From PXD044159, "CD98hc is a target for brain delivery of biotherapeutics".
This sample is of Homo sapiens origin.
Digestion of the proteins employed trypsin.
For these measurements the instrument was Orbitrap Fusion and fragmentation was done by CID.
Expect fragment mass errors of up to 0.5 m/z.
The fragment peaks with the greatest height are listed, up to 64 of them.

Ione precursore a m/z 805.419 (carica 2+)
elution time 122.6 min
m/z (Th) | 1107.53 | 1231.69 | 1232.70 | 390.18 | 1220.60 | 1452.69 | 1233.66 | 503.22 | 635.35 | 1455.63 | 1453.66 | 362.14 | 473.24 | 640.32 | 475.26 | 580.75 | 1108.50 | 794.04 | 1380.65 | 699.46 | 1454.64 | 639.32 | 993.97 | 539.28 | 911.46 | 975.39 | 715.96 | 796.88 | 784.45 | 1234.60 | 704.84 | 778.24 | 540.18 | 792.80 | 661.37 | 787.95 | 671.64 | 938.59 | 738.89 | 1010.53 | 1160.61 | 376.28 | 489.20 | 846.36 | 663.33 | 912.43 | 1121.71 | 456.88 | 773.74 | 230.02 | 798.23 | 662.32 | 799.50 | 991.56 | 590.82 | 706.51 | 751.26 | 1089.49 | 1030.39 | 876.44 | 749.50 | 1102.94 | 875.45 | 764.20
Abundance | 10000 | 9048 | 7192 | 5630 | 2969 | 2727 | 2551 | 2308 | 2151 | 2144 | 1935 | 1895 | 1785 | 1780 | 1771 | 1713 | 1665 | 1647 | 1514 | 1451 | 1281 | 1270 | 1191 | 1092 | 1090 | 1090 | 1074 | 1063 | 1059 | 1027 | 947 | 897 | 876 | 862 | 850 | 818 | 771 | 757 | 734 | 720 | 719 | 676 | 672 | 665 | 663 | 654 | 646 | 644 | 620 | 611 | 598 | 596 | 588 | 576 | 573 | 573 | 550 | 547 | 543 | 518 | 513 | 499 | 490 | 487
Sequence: [+229.1629]-C[+57.0215]LPVFENAAFGR 99%
Mods: a TMT 6/10/11-plex tag on the N-terminus and carbamidomethylation on C1; Chemical formula: C70[13C]4H113N18[15N]O19S; Intensity explained: 53%; Backbone bonds with an ion: 8 of 11; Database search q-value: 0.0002; Protein: Laminin subunit gamma-3 (LAMC3, Q9Y6N6); Position in protein: 35-46; Residues whose order the peaks leave open: N7-A8, F10-R12
Ions assigned: y6 635.35, y7 764.20, y8 911.46, y9 1010.53, y10 1107.53, y11 1220.60, b1 390.18, b2 503.22, b4 699.46, b5 846.36, b6 975.39, b8 1160.61, b9 1231.69, a2 475.26, a1 or y3-NH3 362.14, y8+i 912.43, y10+i 1108.50, b9+i 1232.70